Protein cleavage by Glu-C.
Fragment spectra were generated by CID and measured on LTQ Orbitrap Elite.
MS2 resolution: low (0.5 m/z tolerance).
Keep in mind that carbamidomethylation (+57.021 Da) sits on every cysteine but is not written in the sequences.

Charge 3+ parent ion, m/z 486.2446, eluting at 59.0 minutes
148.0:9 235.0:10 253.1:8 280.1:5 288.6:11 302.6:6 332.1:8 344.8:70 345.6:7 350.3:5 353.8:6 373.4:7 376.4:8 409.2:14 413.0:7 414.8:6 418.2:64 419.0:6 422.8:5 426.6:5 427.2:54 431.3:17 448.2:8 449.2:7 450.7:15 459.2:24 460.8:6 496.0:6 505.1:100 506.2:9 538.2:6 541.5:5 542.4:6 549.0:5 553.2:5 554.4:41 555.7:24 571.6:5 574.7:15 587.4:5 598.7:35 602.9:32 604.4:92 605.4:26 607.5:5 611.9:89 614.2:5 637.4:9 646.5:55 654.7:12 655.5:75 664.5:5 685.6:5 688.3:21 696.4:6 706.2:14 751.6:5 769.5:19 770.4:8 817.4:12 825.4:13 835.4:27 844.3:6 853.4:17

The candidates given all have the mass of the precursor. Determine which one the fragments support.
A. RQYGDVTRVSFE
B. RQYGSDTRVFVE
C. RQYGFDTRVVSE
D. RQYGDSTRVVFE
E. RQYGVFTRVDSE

RQYGVFTRVDSE, option E. The counts of b and y ions that match are 8 for A, 7 for B, 8 for C, 7 for D and 19 for E.

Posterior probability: 0.99
Peak annotations: 148.0 [y1] | 235.0 [y2] | 253.1 [b4++] | 332.1 [y3-H2O] | 350.3 [y3] | 353.8 [y6++] | 376.4 [b6++] | 427.2 [y7++ or b7++] | 448.2 [b3] | 554.4 [b9++] | 602.9 [b10-H2O++] | 604.4 [b5] | 611.9 [b10++] | 646.5 [b11-H2O++] | 655.5 [b11++] | 706.2 [y6] | 751.6 [b6] | 835.4 [y7-H2O or b7-NH3] | 853.4 [y7]